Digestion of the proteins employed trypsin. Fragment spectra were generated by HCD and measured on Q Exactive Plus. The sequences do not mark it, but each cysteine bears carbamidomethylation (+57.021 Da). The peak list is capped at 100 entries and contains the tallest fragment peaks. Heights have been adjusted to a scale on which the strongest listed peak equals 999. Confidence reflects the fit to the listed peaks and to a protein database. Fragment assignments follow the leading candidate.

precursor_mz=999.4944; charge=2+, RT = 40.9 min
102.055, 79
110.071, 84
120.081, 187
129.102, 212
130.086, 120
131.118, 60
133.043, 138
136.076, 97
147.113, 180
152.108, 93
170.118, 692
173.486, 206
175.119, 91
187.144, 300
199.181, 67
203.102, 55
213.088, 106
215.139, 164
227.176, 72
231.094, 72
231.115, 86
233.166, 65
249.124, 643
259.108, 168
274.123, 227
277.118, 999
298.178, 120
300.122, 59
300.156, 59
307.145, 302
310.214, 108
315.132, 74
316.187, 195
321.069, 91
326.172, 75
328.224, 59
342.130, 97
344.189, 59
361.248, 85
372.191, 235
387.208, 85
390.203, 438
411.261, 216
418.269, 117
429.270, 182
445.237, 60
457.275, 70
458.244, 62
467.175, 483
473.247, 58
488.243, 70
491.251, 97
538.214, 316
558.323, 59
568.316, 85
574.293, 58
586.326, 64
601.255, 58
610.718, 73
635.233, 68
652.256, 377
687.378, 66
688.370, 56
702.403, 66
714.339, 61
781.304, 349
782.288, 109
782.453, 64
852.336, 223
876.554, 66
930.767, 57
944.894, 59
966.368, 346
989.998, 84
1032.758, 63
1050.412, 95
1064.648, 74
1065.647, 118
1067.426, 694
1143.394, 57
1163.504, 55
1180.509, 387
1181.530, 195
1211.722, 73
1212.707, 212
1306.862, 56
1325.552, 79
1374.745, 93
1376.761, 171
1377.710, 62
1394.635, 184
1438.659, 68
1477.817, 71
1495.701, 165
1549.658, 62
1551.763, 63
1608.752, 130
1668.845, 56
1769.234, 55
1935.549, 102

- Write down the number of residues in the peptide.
  It contains 16 residues.

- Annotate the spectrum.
  * 147.113 = y1 +K
* 307.145 = y2 +C
* 467.175 = y3 +C
* 538.214 = y4 +A
* 652.256 = y5 +N
* 781.304 = y6 +E
* 852.336 = y7 +A
* 1067.426 = y9 +TN
* 1180.509 = y10 +L
* 1394.635 = y11 +K(hib)
* 1495.701 = y12 +T
* 277.118 = b2 +EF
* 390.203 = b3 +L
* 129.102 = y1-H2O
* 130.086 = y1-NH3
* 635.233 = y5-NH3
* 259.108 = b2-H2O
* 372.191 = b3-H2O
* 586.326 = b5-H2O
* 102.055 = a1
* 249.124 = a2
* 187.144 = internal LT-CO
* 199.181 = internal LL-CO
* 215.139 = internal LT
* 227.176 = internal LL
* 298.178 = internal TK(hib)-H2O
* 315.132 = internal NAE
* 316.187 = internal TK(hib)
* 321.069 = internal CC
* 328.224 = internal K(hib)L
* 411.261 = internal LTK(hib)-H2O
* 429.270 = internal LTK(hib)
* 120.081 = F immonium
* 133.043 = C(cam) immonium

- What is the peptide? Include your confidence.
  EFLLTK(hib)LTNAENACCK
Conf.: 0.90